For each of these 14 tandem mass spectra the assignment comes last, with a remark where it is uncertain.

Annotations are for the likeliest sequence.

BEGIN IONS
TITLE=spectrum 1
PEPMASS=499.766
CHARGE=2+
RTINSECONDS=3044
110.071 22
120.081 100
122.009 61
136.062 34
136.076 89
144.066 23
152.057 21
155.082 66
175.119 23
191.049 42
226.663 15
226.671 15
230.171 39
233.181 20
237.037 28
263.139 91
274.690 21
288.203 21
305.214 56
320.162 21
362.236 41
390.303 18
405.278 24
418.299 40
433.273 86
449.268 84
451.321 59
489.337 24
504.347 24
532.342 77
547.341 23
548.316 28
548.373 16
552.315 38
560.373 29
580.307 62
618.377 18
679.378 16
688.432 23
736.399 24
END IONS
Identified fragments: 120.081 (immonium F) | 263.139 (y2) | 449.268 (b2) | 580.307 (b3) | 305.214 (cleaved tag) | 362.236 (b1) | 552.315 (a3) | 736.399 (b5) | 320.162 (y3) | 679.378 (b4)
Peptide call: [TMTpro]-GSMVGPF - good

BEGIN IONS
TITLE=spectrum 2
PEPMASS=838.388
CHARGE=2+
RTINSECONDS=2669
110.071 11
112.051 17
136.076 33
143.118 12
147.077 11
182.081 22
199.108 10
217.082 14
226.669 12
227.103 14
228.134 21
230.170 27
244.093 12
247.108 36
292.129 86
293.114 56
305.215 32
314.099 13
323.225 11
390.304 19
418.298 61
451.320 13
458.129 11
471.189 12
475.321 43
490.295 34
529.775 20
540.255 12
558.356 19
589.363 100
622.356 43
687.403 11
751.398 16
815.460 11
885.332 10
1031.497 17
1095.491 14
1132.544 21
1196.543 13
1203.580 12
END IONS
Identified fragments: 292.129 (y2-H2O) | 418.298 (b1) | 293.114 (y2-NH3) | 475.321 (b2) | 622.356 (b3) | 136.076 (immonium Y) | 305.215 (cleaved tag) | 182.081 (y1) | 1132.544 (b8-CH4SO) | 390.304 (a1) | 558.356 (b3-CH4SO) | 1031.497 (b7-CH4SO) | 751.398 (b4) | 1095.491 (b7) | 1196.543 (b8) | 1203.580 (b9-CH4SO) | 687.403 (b4-CH4SO)
Peptide call: [TMTpro]-LGM[Oxidation]ENDDTAVQY - firm

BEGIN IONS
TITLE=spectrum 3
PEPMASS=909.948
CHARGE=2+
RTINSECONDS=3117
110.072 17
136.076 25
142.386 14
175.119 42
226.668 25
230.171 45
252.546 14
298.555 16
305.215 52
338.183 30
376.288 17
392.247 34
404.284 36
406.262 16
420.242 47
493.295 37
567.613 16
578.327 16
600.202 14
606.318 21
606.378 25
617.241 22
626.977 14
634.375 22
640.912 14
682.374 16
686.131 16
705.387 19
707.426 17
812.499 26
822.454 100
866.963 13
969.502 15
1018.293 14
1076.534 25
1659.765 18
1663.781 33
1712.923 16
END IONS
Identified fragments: 305.215 (cleaved tag) | 420.242 (b1) | 175.119 (y1) | 392.247 (a1) | 338.183 (y2) | 136.076 (immonium Y) | 1076.534 (b6) | 606.318 (b2) | 705.387 (b3) | 578.327 (a2)
Peptide call: [TMTpro]-DWVQENYLEYR - firm

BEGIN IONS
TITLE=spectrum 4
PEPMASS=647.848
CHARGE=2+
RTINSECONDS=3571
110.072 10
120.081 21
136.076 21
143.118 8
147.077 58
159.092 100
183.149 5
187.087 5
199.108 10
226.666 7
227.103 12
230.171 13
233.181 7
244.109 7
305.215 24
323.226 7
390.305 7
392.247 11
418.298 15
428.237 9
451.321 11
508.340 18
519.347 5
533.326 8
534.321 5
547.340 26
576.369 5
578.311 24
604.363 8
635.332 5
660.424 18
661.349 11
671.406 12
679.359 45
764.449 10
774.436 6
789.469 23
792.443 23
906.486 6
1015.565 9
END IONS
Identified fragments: 159.092 (immonium W) | 147.077 (y1) | 679.359 (b4) | 578.311 (b3) | 305.215 (cleaved tag) | 792.443 (b5) | 661.349 (b4-H2O) | 392.247 (b1) | 764.449 (a5) | 244.109 (internal-WG) | 774.436 (b5-H2O)
Peptide call: [TMTpro]-SADTLWGIQ - firm

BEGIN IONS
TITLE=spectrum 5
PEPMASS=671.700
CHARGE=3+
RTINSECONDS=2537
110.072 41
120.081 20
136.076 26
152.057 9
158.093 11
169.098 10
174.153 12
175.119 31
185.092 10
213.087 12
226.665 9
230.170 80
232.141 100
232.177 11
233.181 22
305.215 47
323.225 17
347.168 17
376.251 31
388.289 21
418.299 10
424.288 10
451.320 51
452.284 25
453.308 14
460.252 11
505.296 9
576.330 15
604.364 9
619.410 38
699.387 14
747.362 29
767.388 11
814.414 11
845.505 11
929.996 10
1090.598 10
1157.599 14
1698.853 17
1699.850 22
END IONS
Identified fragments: 451.320 (y1) | 305.215 (cleaved tag) | 452.284 (b1) | 120.081 (immonium F) | 699.387 (y3) | 767.388 (b4) | 814.414 (y4) | 424.288 (a1)
Peptide call: [TMTpro]-FAEDK[TMTpro]DVC[Methylthio]K[TMTpro] - firm

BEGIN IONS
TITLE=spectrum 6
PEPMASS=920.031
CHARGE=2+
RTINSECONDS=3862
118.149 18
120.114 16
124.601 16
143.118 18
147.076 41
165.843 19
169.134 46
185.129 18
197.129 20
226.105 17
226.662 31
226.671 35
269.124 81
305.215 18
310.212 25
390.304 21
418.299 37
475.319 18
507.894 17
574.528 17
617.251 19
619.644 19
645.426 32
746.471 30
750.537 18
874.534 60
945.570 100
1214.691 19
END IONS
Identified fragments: 945.570 (b7) | 269.124 (internal-PGN) | 874.534 (b6) | 169.134 (internal-PV-CO) | 147.076 (y1) | 418.299 (b1) | 645.426 (b4) | 746.471 (b5) | 310.212 (internal-PVL) | 390.304 (a1) | 197.129 (internal-PV) | 185.129 (internal-LA) | 305.215 (cleaved tag) | 475.319 (b2)
Peptide call: [TMTpro]-LGGLTQAPGNPVLAVQ - good

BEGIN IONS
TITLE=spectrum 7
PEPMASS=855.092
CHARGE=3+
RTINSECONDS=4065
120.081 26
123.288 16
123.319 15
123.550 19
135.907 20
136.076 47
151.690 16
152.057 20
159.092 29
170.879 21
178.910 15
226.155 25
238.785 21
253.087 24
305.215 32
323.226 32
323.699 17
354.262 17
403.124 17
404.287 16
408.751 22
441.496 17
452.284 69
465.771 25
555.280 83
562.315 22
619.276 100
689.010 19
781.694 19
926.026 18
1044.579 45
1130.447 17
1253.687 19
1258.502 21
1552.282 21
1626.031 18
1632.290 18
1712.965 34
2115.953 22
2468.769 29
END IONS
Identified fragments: 619.276 (y6) | 555.280 (y6-CH4SO) | 452.284 (b1) | 136.076 (immonium Y) | 1044.579 (b9) | 305.215 (cleaved tag) | 120.081 (immonium F) | 253.087 (y2)
Peptide call: [TMTpro]-FPPLGGGGGIGYEANPGVPPATM[Oxidation]S - tentative

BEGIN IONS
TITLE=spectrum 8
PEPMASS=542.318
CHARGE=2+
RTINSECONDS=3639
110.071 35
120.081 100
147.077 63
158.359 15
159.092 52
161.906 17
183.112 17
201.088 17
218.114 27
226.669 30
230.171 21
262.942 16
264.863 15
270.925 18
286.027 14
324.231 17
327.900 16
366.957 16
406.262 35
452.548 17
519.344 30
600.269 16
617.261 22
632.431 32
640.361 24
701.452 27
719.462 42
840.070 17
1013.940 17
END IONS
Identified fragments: 120.081 (immonium F) | 147.077 (y1) | 719.462 (b4) | 406.262 (b1) | 632.431 (b3) | 519.344 (b2) | 218.114 (y2) | 701.452 (b4-H2O) | 201.088 (y2-NH3)
Peptide call: [TMTpro]-TLLSFAQ - firm

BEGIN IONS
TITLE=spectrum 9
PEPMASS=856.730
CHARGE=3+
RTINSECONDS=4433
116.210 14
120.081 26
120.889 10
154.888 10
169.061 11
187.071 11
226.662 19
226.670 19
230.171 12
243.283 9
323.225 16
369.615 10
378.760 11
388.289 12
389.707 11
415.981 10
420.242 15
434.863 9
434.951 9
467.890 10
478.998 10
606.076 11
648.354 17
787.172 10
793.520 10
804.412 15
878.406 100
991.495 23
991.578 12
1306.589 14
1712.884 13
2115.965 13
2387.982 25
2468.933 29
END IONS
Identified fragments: 878.406 (b5) | 120.081 (immonium F) | 991.495 (b6) | 648.354 (b3) | 420.242 (b1) | 804.412 (y4) | 1306.589 (b9)
Peptide call: [TMTpro]-DIDDDLEGEVTEEC[Methylthio]GK[TMTpro]F - good

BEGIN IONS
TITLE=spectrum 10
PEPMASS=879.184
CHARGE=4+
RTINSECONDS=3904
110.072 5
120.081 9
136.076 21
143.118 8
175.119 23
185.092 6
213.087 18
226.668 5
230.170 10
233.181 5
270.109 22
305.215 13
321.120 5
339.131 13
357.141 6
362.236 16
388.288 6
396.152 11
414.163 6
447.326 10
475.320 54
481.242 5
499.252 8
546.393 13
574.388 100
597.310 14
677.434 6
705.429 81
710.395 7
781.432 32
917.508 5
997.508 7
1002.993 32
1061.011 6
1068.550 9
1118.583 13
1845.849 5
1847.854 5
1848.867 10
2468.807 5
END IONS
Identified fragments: 574.388 (b3) | 705.429 (b4) | 475.320 (b2) | 1002.993 (y15^2+) | 781.432 (y7) | 175.119 (y1) | 270.109 (internal-PDG) | 136.076 (immonium Y) | 213.087 (internal-PD) | 362.236 (b1) | 597.310 (y5) | 546.393 (a3) | 1118.583 (b9) | 305.215 (cleaved tag) | 447.326 (a2) | 1068.550 (y10) | 499.252 (y9^2+) | 997.508 (y9) | 710.395 (y6) | 185.092 (internal-PD-CO) | 357.141 (internal-PDGS) | 414.163 (internal-PDGSG) | 677.434 (a4) | 917.508 (b6) | 110.072 (immonium H)
Peptide call: [TMTpro]-GIVMPDGSGIYDPC[Methylthio]EK[TMTpro]EATDAIGHLDR - firm

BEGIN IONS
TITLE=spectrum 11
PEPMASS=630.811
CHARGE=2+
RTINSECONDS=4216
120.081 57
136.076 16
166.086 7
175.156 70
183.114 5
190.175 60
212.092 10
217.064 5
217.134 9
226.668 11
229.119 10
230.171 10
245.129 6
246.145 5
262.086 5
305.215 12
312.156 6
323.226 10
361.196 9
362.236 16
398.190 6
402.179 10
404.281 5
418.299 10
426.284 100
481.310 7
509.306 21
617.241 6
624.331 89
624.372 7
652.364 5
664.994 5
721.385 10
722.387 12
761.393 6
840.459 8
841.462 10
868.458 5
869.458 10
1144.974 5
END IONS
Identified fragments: 624.331 (b3) | 120.081 (immonium F) | 509.306 (b2) | 362.236 (b1) | 305.215 (cleaved tag) | 229.119 (y2-NH3) | 721.385 (b4) | 840.459 (a5) | 481.310 (a2) | 246.145 (y2) | 868.458 (b5)
Peptide call: [TMTpro]-GFDPFM[Oxidation]NL - firm

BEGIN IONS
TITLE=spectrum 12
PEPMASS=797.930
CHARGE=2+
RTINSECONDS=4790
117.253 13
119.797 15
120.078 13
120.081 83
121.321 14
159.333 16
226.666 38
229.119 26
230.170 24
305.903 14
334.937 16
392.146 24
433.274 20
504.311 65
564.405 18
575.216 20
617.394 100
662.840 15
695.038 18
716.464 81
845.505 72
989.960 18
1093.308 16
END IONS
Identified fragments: 617.394 (b3) | 120.081 (immonium F) | 716.464 (b4) | 845.505 (b5) | 504.311 (b2) | 229.119 (internal-VE) | 392.146 (internal-FED) | 433.274 (b1)
Peptide call: [TMTpro]-QALVEFEDVLGA - fair

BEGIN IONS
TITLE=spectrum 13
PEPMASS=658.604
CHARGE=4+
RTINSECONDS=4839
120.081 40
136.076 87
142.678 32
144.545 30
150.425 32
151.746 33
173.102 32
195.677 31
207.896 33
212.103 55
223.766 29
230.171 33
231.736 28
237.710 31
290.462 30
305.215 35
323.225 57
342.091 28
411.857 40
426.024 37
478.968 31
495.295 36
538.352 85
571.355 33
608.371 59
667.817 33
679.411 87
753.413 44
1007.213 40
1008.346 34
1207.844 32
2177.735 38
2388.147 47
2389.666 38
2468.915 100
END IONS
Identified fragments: 136.076 (immonium Y) | 679.411 (b4) | 538.352 (y2) | 608.371 (b3) | 120.081 (immonium F) | 305.215 (cleaved tag)
Peptide call: [TMTpro]-VFGAPNVVEDEIDQYLSK[TMTpro] - tentative

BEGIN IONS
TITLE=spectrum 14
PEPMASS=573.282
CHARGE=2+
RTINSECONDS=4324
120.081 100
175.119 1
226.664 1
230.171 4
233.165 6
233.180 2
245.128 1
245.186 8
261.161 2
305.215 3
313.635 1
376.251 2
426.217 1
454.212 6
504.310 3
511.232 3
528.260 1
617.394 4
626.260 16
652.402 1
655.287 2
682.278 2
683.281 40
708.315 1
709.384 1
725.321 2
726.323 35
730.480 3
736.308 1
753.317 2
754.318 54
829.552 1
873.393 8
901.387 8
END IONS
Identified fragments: 120.081 (immonium F) | 754.318 (b5) | 683.281 (b4) | 726.323 (a5) | 626.260 (b3) | 901.387 (b6) | 245.186 (y2) | 873.393 (a6) | 233.165 (internal-FL-CO) | 454.212 (b1) | 511.232 (b2) | 305.215 (cleaved tag) | 655.287 (a4) | 261.161 (internal-FL) | 426.217 (a1) | 736.308 (b5-H2O)
Peptide call: [TMTpro]-C[Methylthio]GDGAFLL - firm

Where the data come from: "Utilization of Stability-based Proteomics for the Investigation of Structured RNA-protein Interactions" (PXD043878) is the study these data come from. Sample organism: Homo sapiens. Sample details: strain: LNCaP; material: nuclear lysate. Digestion protease: trypsin. Fragmentation was carried out by HCD, with Orbitrap Exploris 480 as the instrument.